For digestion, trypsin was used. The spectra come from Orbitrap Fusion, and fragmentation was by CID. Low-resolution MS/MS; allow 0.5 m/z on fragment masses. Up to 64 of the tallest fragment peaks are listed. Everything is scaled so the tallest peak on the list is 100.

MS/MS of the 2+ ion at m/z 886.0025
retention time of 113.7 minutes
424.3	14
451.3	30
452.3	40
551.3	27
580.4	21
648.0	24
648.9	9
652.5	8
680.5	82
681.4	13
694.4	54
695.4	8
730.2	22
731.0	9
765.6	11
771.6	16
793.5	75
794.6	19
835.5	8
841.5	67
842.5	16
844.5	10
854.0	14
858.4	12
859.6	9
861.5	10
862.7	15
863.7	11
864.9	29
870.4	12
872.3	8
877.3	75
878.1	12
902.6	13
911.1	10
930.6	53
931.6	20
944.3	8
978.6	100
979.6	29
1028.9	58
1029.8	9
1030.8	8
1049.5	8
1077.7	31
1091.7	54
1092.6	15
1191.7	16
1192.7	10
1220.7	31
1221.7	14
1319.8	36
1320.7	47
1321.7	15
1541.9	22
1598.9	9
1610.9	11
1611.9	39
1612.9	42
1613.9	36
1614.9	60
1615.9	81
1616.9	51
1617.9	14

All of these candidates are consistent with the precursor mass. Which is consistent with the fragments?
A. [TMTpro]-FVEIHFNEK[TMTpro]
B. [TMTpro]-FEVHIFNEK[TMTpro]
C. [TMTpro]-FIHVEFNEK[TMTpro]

Best fit: A

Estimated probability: 99%
Explained peaks: {"424.3": "a1+", "451.3": "y1+", "452.3": "b1+", "551.3": "b2+", "580.4": "y2+", "652.5": "a3+", "680.5": "b3+", "681.4": "b3+ isotope", "694.4": "y3+", "695.4": "y3+ isotope", "765.6": "a4+", "793.5": "b4+", "794.6": "b4+ isotope", "841.5": "y4+", "842.5": "y4+ isotope", "877.3": "precursor-H2O++", "902.6": "a5+", "930.6": "b5+", "931.6": "b5+ isotope", "978.6": "y5+", "979.6": "y5+ isotope", "1049.5": "a6+", "1077.7": "b6+", "1091.7": "y6+", "1092.6": "y6+ isotope", "1191.7": "b7+", "1192.7": "b7+ isotope", "1220.7": "y7+", "1221.7": "y7+ isotope", "1319.8": "y8+", "1320.7": "b8+", "1321.7": "b8+ isotope"}